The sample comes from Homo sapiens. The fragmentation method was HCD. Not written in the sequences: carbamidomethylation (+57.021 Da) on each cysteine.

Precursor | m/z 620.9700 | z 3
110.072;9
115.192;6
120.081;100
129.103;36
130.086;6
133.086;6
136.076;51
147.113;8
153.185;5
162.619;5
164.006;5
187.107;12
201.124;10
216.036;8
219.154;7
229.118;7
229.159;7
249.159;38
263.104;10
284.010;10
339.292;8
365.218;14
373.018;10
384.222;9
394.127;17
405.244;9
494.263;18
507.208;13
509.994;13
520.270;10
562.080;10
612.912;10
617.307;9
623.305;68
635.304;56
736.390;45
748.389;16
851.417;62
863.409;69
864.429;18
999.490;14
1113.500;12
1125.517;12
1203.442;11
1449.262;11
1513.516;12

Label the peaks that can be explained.
120.081 immonium F | 129.103 y1-H2O | 130.086 y1-NH3 | 136.076 immonium Y | 147.113 y1 | 201.124 y2-NH3 | 229.118 DI internal | 263.104 DF internal | 365.218 y3 | 394.127 YDD internal | 405.244 b3 | 494.263 y4 | 507.208 LYDD internal | 520.270 b4 | 623.305 y5 | 635.304 b5 | 736.390 y6 | 748.389 b6 | 851.417 y7 | 863.409 b7 | 1113.500 y9 | 1125.517 b9

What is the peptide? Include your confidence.
KLYDDIDFDIEEFAK
How sure: 0.99

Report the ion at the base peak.
The ion observed at m/z 120.081 is immonium F. It represents the immonium ion of phenylalanine.

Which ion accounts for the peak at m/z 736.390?
m/z 736.390 = y6; the last 6 residues (IEEFAK), charge 1+.

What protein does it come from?
Cytosolic non-specific dipeptidase (CNDP2, Q96KP4), residues 275 to 289.

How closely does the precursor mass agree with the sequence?
The calculated m/z comes out at 620.9682, for an error of +2.8 ppm.